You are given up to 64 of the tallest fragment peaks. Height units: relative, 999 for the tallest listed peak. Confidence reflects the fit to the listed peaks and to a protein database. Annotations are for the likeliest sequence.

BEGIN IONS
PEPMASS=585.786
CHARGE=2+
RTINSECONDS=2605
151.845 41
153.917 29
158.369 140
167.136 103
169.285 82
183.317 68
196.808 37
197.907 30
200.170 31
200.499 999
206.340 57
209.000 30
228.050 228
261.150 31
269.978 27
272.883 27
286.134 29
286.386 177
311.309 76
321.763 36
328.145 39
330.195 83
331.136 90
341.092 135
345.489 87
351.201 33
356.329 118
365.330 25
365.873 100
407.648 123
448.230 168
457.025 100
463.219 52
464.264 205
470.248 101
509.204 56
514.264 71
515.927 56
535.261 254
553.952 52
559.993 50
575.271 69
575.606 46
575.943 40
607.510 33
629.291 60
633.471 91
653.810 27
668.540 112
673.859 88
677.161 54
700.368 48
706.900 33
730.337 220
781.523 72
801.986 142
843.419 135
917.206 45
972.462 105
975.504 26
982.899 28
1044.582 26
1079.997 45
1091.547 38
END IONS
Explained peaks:
328.145 → b(3)
351.201 → y(3)
514.264 → y(4)
535.261 → y(9)++
629.291 → y(5)
730.337 → y(6)
843.419 → y(7)
972.462 → y(8)
Peptide call: TPEITDYFGK [secure]
Modifications: none
Intensity explained: 16%
Cleavages seen: 7 of 9
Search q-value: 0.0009
Precursor neutral mass: 1169.557 Da
Residues the ladder does not order: F8-K10

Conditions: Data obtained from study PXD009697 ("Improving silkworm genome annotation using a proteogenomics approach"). This sample is of Bombyx mori origin. enzyme=trypsin. Mass spectrometer: LTQ Orbitrap.